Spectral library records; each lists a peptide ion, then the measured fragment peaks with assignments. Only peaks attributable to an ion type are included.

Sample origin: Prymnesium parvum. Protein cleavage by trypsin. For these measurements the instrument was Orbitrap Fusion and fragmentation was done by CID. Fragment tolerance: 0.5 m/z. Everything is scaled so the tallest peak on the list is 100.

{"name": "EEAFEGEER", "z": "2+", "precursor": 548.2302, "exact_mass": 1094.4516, "data": [[175.17, 4, "y1"], [241.04, 5, "b2-H2O"], [259.09, 6, "b2"], [304.17, 18, "y2"], [312.05, 13, "b3-H2O"], [330.11, 2, "b3"], [383.68, 5, "y6++"], [419.15, 8, "y7++"], [433.20, 8, "y3"], [459.17, 61, "b4-H2O"], [477.18, 4, "b4"], [490.24, 100, "y4"], [539.25, 35, "precursor-H2O++"], [588.25, 33, "b5-H2O"], [601.28, 5, "y5-H2O"], [606.25, 6, "b5"], [619.26, 74, "y5"], [766.31, 18, "y6"], [774.27, 8, "b7-H2O"], [837.39, 18, "y7"]]}
Confidence: secure, 99%